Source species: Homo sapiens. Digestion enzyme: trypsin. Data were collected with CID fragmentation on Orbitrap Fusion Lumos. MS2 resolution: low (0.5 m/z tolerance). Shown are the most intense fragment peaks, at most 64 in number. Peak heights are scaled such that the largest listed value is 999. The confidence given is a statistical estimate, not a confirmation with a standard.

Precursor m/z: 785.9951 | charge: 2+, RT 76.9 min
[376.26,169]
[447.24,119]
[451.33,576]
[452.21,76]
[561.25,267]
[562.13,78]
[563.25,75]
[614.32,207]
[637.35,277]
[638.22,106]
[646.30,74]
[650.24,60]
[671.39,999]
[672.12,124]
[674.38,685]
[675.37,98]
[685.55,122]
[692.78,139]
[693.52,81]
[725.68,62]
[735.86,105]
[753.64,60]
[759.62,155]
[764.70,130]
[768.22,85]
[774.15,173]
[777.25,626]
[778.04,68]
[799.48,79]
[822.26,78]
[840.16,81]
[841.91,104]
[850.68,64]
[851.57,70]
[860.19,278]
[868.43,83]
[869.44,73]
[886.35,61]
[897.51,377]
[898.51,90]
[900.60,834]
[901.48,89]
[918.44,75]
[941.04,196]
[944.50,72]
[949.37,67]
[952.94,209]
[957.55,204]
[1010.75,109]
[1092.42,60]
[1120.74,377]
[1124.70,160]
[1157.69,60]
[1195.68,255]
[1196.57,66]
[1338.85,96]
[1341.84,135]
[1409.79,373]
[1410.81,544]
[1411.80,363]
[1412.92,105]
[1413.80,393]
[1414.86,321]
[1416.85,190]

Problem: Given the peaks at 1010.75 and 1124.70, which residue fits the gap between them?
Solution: The match is asparagine (N): gap 113.95, residue mass 114.04.

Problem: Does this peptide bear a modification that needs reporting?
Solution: Yes, modified as follows: a TMTpro tag on the N-terminus and a TMTpro tag on K9.

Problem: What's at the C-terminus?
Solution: K = lysine.

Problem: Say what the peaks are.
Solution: y1+ at 451.33, y2+ at 614.32, y3+ at 671.39, y5+ at 897.51, y6+ at 1010.75, y7+ at 1124.70, y8+ at 1195.68, b1+ at 376.26, b2+ at 447.24, b3+ at 561.25, b4+ at 674.38, b6+ at 900.60, b7+ at 957.55, b8+ at 1120.74, a4+ at 646.30, precursor-H2O++ at 777.25, y1+ isotope at 452.21, b3+ isotope at 562.13, b4+ isotope at 675.37, y5+ isotope at 898.51, b6+ isotope at 901.48, y8+ isotope at 1196.57

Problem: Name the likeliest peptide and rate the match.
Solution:
* [TMTpro]-AANLLLGYK[TMTpro], probability 0.99

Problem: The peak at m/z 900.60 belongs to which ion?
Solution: mz=900.60; ion=b6+; description=the first 6 residues (AANLLL), charge 1+

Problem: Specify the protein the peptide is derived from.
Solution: Serine/threonine-protein kinase VRK2 (VRK2, Q86Y07), residues 169 to 177.

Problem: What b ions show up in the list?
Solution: b1, b2, b3, b4, b6, b7 and b8.